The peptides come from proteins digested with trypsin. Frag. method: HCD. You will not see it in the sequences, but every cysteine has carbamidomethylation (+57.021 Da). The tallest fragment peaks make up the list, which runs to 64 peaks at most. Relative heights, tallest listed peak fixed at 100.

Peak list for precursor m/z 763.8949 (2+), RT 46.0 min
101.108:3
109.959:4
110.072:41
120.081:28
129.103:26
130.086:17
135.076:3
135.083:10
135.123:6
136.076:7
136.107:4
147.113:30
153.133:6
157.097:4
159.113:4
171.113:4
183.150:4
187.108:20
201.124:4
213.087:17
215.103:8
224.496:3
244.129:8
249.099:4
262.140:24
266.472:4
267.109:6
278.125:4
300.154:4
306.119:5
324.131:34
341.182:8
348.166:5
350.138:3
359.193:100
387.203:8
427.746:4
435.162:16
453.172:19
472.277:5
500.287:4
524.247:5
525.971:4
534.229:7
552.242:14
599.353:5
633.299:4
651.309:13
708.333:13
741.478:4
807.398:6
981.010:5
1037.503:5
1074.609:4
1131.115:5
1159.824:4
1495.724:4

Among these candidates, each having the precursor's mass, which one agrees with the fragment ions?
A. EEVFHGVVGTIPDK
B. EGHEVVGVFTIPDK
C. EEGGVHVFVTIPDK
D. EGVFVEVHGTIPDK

B, namely EGHEVVGVFTIPDK.

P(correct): 98%
Assignments: Imm-K (101.108), Imm-H (110.072), Imm-F (120.081), y1-H2O (129.103), y1-NH3 (130.086), y1 (147.113), internal-VG (157.097), internal-PD (213.087), y2-H2O (244.129), internal-HE-H2O (249.099), y2 (262.140), internal-HE (267.109), b3-H2O (306.119), b3 (324.131), y3-H2O (341.182), y3 (359.193), b4-H2O (435.162), b4 (453.172), y4 (472.277), a5 (524.247), b5-H2O (534.229), b5 (552.242), b6-H2O (633.299), b6 (651.309), b7 (708.333), b8 (807.398), b10-H2O (1037.503)